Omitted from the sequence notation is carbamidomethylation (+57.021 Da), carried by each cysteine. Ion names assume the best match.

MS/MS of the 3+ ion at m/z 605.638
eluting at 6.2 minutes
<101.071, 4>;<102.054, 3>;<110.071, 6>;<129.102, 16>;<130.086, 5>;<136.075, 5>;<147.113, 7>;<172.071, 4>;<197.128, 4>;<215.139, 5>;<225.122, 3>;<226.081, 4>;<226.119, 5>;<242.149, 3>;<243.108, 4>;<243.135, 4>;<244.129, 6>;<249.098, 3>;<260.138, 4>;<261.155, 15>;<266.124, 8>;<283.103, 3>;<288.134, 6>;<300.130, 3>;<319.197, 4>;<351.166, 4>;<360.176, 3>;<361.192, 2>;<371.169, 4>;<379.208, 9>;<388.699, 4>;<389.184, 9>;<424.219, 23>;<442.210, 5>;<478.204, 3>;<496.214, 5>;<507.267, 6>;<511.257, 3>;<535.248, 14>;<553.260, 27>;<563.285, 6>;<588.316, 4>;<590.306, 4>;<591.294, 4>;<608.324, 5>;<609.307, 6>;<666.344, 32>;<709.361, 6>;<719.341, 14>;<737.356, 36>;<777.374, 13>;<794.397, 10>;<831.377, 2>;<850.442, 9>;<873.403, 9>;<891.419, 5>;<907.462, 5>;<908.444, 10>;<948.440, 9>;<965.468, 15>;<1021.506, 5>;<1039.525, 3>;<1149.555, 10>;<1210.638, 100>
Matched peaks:
- 147.113: y1
- 261.155: y2
- 424.219: y3
- 553.260: y4
- 666.344: y5
- 794.397: y6
- 908.444: y7
- 965.468: y8
- 242.149: b2
- 379.208: b3
- 507.267: b4
- 737.356: b6
- 850.442: b7
- 907.462: b8
- 1021.506: b9
- 511.257: b9++
- 1149.555: b10
- 129.102: y1-H2O
- 130.086: y1-NH3
- 244.129: y2-NH3
- 535.248: y4-H2O
- 777.374: y6-NH3
- 388.699: y6-H2O++
- 891.419: y7-NH3
- 948.440: y8-NH3
- 225.122: b2-NH3
- 590.306: b5-H2O
- 591.294: b5-NH3
- 719.341: b6-H2O
- 360.176: b6-H2O++
- 709.361: a6
- 172.071: int GN
- 215.139: int EL-CO
- 243.108: int NQ
- 243.135: int EL
- 266.124: int QH
- 300.130: int GNQ
- 496.214: int HQTE
- 101.071: immonium Q
- 102.054: immonium E
- 110.071: immonium H
- 136.075: immonium Y
Best match: LQHQTELGNQLEYNK
Reliability: very high
Cleavages seen: 12 of 14; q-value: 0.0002; Observed mass: 1813.892 Da; Residues the ladder does not order: L1-Q2, T5-E6

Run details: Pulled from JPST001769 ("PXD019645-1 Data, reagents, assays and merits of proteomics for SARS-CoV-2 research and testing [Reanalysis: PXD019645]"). The data also served to build spectral libraries for DIA and PRM assays of SARS-CoV-2 proteins. Digestion was done with trypsin. The data come from Orbitrap Fusion Lumos.